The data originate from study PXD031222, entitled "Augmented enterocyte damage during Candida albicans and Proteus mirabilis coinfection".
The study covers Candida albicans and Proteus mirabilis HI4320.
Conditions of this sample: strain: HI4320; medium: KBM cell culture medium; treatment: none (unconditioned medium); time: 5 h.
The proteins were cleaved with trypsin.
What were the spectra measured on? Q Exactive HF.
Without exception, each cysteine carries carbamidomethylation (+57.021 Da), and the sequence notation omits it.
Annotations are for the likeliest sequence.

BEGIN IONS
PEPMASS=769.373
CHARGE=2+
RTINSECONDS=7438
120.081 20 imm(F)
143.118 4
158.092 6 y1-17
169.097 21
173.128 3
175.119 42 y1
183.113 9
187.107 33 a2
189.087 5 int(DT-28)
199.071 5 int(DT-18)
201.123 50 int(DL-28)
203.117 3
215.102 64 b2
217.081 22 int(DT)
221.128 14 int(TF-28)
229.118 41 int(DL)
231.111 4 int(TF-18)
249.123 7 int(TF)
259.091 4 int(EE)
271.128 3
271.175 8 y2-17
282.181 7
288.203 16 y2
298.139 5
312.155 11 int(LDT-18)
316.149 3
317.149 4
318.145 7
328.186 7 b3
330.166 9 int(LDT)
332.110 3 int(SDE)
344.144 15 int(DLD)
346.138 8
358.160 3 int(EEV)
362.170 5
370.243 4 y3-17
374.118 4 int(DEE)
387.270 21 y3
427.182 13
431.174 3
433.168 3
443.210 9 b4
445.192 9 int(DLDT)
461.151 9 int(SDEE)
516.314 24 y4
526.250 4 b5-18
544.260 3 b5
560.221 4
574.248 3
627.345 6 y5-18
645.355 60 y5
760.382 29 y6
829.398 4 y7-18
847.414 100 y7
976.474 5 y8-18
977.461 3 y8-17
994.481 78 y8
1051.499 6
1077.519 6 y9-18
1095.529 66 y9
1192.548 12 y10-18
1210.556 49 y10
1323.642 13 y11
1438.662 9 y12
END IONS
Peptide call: VDLDTFSDEEVLR (0.99)
Cleavages seen: 12 of 12
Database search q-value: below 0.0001
Protein: DNA-directed RNA polymerase subunit beta (rpoB, B4EYU9)
Taxon: Proteus mirabilis
Measured neutral mass: 1536.731 Da